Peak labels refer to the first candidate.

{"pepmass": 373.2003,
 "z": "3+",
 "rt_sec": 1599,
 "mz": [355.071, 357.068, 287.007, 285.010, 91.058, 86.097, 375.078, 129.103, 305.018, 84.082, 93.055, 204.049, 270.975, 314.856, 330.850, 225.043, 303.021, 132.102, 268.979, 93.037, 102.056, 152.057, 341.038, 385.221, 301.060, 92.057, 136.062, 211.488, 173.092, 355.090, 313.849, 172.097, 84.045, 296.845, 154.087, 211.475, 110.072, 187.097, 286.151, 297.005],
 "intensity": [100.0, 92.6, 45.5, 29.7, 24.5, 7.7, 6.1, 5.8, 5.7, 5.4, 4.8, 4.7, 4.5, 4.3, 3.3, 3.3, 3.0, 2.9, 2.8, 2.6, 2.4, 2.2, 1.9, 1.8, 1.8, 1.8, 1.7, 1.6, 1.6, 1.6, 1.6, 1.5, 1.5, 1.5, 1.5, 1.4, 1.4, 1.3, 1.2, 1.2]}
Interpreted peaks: {"132.102": "y1", "286.151": "b2", "385.221": "b3", "84.045": "imm. E-H2O", "84.082": "imm. K-NH3", "86.097": "imm. L/I", "102.056": "imm. E"}
Putative peptide: REVKEENTL (prob. 85%)
Calculated monoisotopic mass: 1116.5775 Da | Precursor mass error: +1.4 ppm | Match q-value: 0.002 | Organism: Homo sapiens | Residues whose order the peaks leave open: R1-E2, K4-T8

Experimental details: The sample derives from Homo sapiens. Sample conditions: strain: HAP1; material: cultured cells; extract: HLA class I immunopeptides (W6/32 immunoprecipitation). The peptides under study were measured in the absence of a protease digestion step. Acquisition details: instrument Q Exactive HF, fragmentation HCD.